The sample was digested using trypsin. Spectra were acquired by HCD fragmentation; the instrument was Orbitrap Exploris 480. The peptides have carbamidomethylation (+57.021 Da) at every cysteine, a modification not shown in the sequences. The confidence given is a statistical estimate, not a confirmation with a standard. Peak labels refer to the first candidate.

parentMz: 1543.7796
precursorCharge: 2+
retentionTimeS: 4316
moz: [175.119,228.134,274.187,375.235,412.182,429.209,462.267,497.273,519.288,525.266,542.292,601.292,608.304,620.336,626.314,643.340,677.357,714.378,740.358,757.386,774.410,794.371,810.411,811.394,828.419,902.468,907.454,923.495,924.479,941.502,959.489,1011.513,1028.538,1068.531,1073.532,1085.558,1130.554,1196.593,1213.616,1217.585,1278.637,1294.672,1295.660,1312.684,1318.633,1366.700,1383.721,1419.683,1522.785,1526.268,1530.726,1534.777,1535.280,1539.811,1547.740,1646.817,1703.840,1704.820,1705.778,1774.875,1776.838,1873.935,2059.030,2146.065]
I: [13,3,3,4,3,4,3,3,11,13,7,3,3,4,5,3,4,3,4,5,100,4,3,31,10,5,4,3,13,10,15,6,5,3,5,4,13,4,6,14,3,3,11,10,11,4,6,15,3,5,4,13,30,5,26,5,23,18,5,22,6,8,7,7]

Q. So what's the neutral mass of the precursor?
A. 3085.545 Da, which is the difference m/z − 1.00728 multiplied by 2.

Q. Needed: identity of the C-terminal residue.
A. Arginine (R).

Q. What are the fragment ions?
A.
175.12  y1 +R
274.19  y2 +V
375.24  y3 +T
462.27  y4 +S
519.29  y5 +G
620.34  y6 +T
677.36  y7 +G
774.41  y8 +P
902.47  y9 +Q
959.49  y10 +G
1073.53  y11 +N
1130.55  y12 +G
1217.59  y13 +S
1318.63  y14 +T
1419.68  y15 +T
1547.74  y16 +Q
1646.82  y17 +V
1703.84  y18 +G
1774.88  y19 +A
1873.94  y20 +V
2059.03  y22 +GQ
228.13  b2 +QV
429.21  b4 +SN
542.29  b5 +I
643.34  b6 +T
757.39  b7 +N
828.42  b8 +A
941.50  b9 +L
1028.54  b10 +S
1085.56  b11 +G
1213.62  b12 +Q
1312.68  b13 +V
1383.72  b14 +A
1539.81  b16 +GV
1530.73  y16-NH3
412.18  b4-NH3
525.27  b5-NH3
626.31  b6-NH3
740.36  b7-NH3
810.41  b8-H2O
811.39  b8-NH3
923.50  b9-H2O
924.48  b9-NH3
1011.51  b10-NH3
1068.53  b11-NH3
1196.59  b12-NH3
1294.67  b13-H2O
1295.66  b13-NH3
1366.70  b14-NH3
1522.79  b16-NH3
1534.78  prec-H2O++
1535.28  prec-H2O++ isotope

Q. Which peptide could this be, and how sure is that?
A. QVSNITNALSGQVAGVQTTSGNGQPGTGSTVR, 99%

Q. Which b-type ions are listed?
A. b2, b4, b5, b6, b7, b8, b9, b10, b11, b12, b13, b14 and b16.

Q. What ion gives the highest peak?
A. m/z 774.410 is y8: the last 8 residues (PGTGSTVR), charge 1+.